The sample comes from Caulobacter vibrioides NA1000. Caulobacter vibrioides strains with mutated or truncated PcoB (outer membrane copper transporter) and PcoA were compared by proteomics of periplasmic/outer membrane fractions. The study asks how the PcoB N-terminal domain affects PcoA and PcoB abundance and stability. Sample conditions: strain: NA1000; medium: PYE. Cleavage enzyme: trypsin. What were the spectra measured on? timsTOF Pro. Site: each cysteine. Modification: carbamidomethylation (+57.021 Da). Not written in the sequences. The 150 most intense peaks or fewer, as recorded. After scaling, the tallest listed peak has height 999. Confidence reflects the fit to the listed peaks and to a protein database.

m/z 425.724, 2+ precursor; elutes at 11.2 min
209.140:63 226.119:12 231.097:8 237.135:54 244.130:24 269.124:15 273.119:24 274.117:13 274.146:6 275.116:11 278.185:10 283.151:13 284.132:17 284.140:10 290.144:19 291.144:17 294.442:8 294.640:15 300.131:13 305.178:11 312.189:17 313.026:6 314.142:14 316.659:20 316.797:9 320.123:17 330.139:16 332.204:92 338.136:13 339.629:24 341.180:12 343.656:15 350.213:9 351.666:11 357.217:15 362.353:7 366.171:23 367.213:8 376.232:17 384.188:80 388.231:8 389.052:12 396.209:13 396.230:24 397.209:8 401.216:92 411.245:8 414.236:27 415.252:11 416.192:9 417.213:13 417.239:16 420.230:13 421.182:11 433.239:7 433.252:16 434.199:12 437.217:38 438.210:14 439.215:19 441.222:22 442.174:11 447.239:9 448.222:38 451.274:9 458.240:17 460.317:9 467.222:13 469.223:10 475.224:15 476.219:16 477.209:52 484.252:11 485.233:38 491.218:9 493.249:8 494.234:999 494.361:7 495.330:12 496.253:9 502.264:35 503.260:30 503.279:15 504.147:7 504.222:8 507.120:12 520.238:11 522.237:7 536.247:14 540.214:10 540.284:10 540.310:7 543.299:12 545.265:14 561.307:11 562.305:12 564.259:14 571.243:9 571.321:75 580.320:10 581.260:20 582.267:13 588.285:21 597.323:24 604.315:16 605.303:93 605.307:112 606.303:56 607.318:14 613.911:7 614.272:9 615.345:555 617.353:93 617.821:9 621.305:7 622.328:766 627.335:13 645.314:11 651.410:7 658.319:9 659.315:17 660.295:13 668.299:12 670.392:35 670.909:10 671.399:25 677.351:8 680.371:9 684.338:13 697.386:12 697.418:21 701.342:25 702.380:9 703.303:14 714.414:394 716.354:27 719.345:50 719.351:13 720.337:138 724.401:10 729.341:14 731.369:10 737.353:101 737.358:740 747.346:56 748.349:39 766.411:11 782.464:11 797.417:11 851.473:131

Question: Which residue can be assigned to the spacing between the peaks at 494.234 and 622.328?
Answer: The peaks are 128.094 apart, matching lysine (K) with residue mass 128.095.

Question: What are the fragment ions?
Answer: int(DK) = 244.130, y2-NH3 = 273.119, y2 = 290.144, int(GFD) = 320.123, b3 = 357.217, b4-H2O = 396.230, b4 = 414.236, p-NH3++ = 417.213, y3 = 437.217, int(DKGF) = 448.222, y4-H2O = 476.219, y4-NH3 = 477.209, y4 = 494.234, b5-H2O = 543.299, b5 = 561.307, y5-H2O = 604.315, y5-NH3 = 605.303, y5-NH3 M+1 = 606.303, y5 = 622.328, b6-H2O = 658.319, b6-NH3 = 659.315, y6-H2O = 719.345, y6-NH3 = 720.337, y6 = 737.358

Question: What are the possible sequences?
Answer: IDKGFDR (very high)
Another precursor seems to contribute: HVLTPER, 2+, precursor 426.24. Ions: b2 = 237.135, y3 = 401.216, y4 = 502.264, y5 = 615.345, y6 = 714.414